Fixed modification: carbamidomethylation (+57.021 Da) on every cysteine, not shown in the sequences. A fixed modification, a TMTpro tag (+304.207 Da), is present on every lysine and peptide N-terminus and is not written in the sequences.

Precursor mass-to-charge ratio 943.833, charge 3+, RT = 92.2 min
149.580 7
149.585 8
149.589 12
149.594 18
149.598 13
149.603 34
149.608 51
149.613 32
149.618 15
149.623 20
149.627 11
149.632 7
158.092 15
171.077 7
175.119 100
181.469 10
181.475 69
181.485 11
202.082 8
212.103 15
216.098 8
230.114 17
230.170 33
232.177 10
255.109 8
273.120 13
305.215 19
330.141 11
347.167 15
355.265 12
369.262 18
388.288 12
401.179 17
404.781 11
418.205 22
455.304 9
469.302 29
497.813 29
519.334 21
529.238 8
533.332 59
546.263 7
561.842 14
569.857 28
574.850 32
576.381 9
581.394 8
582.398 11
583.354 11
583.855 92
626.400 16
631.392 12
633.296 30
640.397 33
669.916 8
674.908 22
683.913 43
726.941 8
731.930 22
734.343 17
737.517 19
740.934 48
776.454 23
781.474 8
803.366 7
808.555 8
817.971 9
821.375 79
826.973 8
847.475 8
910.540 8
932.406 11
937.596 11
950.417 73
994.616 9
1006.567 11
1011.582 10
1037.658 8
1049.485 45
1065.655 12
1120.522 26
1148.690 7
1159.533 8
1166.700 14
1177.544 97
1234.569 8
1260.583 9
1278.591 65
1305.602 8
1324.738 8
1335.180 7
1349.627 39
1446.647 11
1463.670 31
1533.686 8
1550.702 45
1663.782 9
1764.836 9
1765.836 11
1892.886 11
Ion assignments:
175.119,y_1
1177.544,y_12
583.855,b_6(2+)
821.375,y_8
950.417,y_9
1278.591,y_13
533.332,b_5(2+)
740.934,b_9(2+)
1049.485,y_10
1550.702,y_16
683.913,b_8(2+)
1349.627,y_14
640.397,b_7(2+)
574.850,b_6-H2O(2+)
1463.670,y_15
633.296,y_6
469.302,b_3(2+)
497.813,b_4(2+)
1120.522,y_11
776.454,b_10(2+)
731.930,b_9-H2O(2+)
674.908,b_8-H2O(2+)
418.205,y_4
737.517,b_1
305.215,tag ion
369.262,b_1(2+)
734.343,y_7
401.179,y_4-NH3
230.114,internal-GAT
212.103,internal-GAT-H2O
158.092,y_1-NH3
347.167,y_3
1166.700,b_6
273.120,y_2-NH3
1065.655,b_5
631.392,b_7-H2O(2+)
937.596,b_3
932.406,y_9-H2O
330.141,y_3-NH3
1446.647,y_15-NH3
1892.886,y_20
404.781,b_2(2+)
1765.836,y_18 isotope
1663.782,y_17
1260.583,y_13-H2O
994.616,b_4
817.971,b_11-H2O(2+)
1764.836,y_18
202.082,internal-SN
1533.686,y_16-NH3
826.973,b_11(2+)
808.555,b_2
216.098,internal-SQ
1159.533,y_12-H2O
529.238,y_5-NH3
1037.658,a_5
546.263,y_5
803.366,y_8-H2O
1148.690,b_6-H2O
Best match: KAEGATLSNATGAVESTSQAGDR (confidence 99%)
Modifications: only the fixed ones | Bond coverage: 21 of 22 | Species: Mus musculus | Observed mass: 2828.477 Da

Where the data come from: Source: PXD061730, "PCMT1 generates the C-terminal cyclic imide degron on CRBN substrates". The study's record names Homo sapiens and Mus musculus. Urea lysis, reduction and alkylation, methanol-chloroform precipitation, Lys-C/trypsin digestion, TMTpro 16-plex labelling, high-pH reverse-phase fractionation into 20 pooled fractions, LC-MS/MS on an Orbitrap Eclipse. The sample: run type: fraction series; material: hippocampus; tmt channels: wild type and Crbn knockout mice (4 each); fraction: 4. Digest: trypsin. How were the spectra acquired? On Orbitrap Eclipse, using HCD.